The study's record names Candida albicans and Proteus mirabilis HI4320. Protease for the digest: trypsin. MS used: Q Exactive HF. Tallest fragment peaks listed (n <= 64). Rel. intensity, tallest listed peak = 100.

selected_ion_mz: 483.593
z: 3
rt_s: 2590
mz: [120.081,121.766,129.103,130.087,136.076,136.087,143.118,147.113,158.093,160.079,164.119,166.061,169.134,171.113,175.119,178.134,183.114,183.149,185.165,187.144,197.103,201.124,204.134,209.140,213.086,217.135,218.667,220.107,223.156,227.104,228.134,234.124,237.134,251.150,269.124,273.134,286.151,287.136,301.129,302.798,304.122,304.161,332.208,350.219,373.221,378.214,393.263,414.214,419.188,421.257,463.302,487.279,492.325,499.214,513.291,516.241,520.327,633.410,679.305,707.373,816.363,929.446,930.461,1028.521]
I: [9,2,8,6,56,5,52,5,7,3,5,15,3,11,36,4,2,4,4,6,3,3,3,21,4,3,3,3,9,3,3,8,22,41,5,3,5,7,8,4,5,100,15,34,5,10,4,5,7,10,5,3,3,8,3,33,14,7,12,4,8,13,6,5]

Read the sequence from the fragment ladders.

Precursor neutral mass is 1447.757 Da (m/z 483.593, charge state 3+).

From the C-terminus, the y series, with water plus one proton (19.018) as its origin:
y1 175.119: +156.101 = R
y2 304.161: +129.042 = E
y3 419.188: +115.027 = D
y4 516.241: +97.053 = P
y5 679.305: +163.064 = Y
y6 816.363: +137.058 = H
y7 929.446: +113.083 = L/I
y8 1028.521: +99.075 = V
Step from the final y ion to the whole peptide (MH+): 420.24 = a gap that this step does not resolve

b series | from N-terminus | start H+ (1.007):
b2 171.113: +170.106 = possibly A + V, or G + L/I
b4 421.257: +250.144 = possibly H + L/I
b5 520.327: +99.070 = V
b6 633.410: +113.083 = L/I

Together the steps give <gap 170.106><gap 250.144>VLHYPDER, with each open stretch written as its mass. Leu and Ile weigh the same, so both are written L.

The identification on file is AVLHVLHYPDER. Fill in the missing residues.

AV weighs 170.106, for the gap of 170.106.
LH weighs 250.143, for the gap of 250.144.
Its calculated mass is 1447.757 Da, and the precursor gives 1447.757.

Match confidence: very strong
Fragment matches:
175.119  y1
304.161  y2
419.188  y3
516.241  y4
679.305  y5
816.363  y6
929.446  y7
1028.521  y8
171.113  b2
421.257  b4
520.327  b5
633.410  b6
158.093  y1-NH3
286.151  y2-H2O
287.136  y2-NH3
499.214  y4-NH3
143.118  a2
393.263  a4
209.140  internal-HV-CO
213.086  internal-PD
223.156  internal-LH-CO
237.134  internal-HV
251.150  internal-LH
273.134  internal-HY-CO
301.129  internal-HY
350.219  internal-VLH
414.214  internal-LHY
463.302  internal-LHVL
487.279  internal-HVLH
136.076  imm Y